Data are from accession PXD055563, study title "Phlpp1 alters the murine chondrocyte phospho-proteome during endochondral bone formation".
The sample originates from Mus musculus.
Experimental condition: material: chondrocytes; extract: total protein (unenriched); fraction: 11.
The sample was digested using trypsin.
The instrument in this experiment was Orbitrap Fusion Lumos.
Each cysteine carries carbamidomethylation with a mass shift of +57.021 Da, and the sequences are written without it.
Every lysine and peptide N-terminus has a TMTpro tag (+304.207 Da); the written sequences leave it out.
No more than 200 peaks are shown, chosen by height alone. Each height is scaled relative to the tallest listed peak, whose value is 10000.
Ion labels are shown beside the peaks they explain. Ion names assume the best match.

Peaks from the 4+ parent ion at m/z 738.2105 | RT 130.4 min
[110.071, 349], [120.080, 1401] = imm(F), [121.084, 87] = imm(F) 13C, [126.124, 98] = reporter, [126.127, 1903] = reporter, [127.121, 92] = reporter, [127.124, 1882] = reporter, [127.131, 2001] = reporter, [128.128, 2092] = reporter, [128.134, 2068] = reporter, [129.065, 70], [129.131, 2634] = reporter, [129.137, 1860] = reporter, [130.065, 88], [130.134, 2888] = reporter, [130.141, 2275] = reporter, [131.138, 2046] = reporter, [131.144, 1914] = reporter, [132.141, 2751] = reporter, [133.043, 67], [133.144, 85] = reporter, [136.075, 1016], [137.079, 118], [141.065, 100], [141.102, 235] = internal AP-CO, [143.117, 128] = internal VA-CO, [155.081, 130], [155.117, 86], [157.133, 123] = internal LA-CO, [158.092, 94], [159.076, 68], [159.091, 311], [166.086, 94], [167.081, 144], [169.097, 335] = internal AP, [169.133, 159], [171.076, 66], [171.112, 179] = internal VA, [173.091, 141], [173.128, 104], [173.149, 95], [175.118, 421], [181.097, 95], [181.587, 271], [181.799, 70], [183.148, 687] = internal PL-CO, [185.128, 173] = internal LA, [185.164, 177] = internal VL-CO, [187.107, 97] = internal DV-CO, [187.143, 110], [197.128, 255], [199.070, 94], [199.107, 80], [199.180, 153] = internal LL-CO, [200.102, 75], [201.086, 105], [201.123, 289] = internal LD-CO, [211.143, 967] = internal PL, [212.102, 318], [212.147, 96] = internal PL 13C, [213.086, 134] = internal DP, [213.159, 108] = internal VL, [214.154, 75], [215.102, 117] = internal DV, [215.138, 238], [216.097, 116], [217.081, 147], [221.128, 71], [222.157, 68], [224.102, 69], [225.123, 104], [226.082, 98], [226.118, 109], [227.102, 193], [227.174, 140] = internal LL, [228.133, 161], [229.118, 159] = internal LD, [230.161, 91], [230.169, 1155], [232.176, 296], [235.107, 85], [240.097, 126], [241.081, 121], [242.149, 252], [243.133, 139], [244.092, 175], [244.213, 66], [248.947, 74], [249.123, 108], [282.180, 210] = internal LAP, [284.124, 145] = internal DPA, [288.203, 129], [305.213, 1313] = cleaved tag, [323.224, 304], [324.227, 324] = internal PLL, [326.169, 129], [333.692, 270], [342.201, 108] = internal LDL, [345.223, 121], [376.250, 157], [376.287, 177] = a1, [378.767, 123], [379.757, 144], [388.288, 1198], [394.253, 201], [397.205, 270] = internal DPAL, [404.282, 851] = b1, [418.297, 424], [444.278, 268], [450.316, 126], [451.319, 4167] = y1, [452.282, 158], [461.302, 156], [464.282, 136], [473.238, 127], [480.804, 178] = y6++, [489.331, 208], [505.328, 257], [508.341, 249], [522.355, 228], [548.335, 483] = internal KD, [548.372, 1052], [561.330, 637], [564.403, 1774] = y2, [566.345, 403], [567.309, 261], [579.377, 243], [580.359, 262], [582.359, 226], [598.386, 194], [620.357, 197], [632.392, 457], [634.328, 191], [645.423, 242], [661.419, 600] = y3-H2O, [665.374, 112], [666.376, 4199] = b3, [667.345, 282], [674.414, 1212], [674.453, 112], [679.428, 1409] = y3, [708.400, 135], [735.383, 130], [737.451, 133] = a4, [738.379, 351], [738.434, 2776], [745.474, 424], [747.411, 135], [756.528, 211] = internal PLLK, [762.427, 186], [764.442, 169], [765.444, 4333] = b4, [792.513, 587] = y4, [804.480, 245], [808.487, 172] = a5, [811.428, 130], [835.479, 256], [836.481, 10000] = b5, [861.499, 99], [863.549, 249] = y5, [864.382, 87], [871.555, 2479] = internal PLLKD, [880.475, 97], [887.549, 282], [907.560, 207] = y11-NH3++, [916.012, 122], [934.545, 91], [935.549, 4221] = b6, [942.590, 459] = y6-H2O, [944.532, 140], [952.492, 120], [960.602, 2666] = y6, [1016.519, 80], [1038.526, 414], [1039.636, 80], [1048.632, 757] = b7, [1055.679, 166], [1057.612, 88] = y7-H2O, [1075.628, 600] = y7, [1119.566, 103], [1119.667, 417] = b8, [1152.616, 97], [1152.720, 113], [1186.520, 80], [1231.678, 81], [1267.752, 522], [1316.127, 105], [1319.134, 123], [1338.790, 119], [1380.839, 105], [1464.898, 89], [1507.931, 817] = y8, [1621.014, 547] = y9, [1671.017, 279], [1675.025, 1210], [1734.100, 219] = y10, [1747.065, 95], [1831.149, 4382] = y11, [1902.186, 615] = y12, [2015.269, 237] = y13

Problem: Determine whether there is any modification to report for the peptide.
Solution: Modifications to report: none.

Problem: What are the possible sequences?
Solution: VFDVAVLAPLLKDPALDLK
Certainty: 0.99
Looks chimeric with: FDPFLDLSLDIPSQFR (3+, m/z 738.73): y1 175.118, b2 567.309, y5 634.328, y6 747.411, b4 811.428, b7 1152.616